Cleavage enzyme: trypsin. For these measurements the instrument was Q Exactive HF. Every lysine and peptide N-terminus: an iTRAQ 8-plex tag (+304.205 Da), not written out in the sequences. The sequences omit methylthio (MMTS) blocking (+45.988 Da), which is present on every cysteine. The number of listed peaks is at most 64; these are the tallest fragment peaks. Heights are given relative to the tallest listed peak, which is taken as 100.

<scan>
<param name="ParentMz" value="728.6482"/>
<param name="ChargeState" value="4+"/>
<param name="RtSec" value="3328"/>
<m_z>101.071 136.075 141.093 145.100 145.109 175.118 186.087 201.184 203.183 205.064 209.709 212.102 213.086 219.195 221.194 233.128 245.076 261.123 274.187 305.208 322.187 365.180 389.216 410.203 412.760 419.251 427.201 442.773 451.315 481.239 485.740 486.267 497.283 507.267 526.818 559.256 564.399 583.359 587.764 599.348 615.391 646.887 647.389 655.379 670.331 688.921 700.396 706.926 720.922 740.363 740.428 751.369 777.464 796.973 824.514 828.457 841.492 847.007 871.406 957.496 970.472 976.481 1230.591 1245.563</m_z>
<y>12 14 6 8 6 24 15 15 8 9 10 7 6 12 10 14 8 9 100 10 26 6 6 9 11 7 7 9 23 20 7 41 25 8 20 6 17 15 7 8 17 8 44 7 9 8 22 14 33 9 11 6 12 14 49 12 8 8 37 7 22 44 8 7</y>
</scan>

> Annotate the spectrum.
274.187  y2
647.389  b6^2+
486.267  y4
720.922  b7^2+
175.118  y1
700.396  y6
526.818  b4^2+
583.359  b5^2+
777.464  b8^2+
101.071  immonium Q
828.457  y7
442.773  b2^2+
599.348  y5
841.492  b9^2+
1230.591  y11
957.496  y8
389.216  y3

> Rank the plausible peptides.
{"M[+15.9949]KPAIQFIQGTDEQTIPDVR": 0.99}

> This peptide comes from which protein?
Photosystem II reaction center Psb28 protein (CFC21_036900, A0A9R1F8X3), residues 97 to 116; it is shared, with other genes numbering 2.